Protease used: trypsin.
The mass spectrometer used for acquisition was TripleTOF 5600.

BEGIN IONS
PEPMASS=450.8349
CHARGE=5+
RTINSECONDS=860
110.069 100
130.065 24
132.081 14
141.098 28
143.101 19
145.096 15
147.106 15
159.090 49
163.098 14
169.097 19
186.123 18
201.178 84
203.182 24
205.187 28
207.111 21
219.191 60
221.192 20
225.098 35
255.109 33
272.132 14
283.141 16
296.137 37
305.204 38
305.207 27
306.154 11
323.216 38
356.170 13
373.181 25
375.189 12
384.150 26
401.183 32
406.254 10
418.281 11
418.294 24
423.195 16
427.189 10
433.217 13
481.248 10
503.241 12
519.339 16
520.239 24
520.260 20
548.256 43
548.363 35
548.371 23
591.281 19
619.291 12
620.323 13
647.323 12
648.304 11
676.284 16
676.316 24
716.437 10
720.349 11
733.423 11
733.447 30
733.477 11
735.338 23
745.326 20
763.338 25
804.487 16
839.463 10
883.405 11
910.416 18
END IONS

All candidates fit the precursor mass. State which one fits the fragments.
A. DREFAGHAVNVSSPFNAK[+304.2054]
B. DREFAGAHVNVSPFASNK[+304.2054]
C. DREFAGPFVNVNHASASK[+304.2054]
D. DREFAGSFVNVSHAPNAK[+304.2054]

D - DREFAGSFVNVSHAPNAK[+304.2054]. Ion matches (b and y): 5 for A, 5 for B, 5 for C and 9 for D.

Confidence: firm, 99%
Marked peaks:
110.07 → imm. H
548.26 → b4
296.14 → SHA internal
255.11 → b2-NH3
401.18 → b3
733.45 → y4
384.15 → b3-NH3
763.34 → b7
373.18 → a3
676.32 → b6
745.33 → b7-H2O
520.26 → a4
910.42 → b8
804.49 → y5
283.14 → APN internal
272.13 → b2
619.29 → b5
716.44 → y4-NH3